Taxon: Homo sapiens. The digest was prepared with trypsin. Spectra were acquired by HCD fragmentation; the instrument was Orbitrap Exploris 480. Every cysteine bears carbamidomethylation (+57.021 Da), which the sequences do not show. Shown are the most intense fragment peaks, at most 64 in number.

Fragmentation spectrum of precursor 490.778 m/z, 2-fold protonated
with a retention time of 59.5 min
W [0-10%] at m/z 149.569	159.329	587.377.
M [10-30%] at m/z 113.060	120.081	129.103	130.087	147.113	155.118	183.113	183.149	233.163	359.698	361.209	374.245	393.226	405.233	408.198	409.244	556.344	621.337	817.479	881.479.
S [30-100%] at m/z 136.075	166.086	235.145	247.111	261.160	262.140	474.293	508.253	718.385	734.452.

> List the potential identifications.
1. VM[+15.9949]FLLVDK, probability 99%

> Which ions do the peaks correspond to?
120.081  F immonium
129.103  y1-H2O
130.087  y1-NH3
147.113  y1
183.113  b2-CH4SO
247.111  b2
262.140  y2
361.209  y3
374.245  internal FLL
408.198  internal M[+15.9949]FL
474.293  y4
587.377  y5
734.452  y6
817.479  y7-CH4SO
881.479  y7

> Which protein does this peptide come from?
Na(+)/H(+) exchange regulatory cofactor NHE-RF3 (PDZK1, Q5T2W1), residues 207 to 214; it is shared, with other genes numbering 1.

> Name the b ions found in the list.
b2.

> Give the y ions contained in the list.
y1, y2, y3, y4, y5, y6 and y7.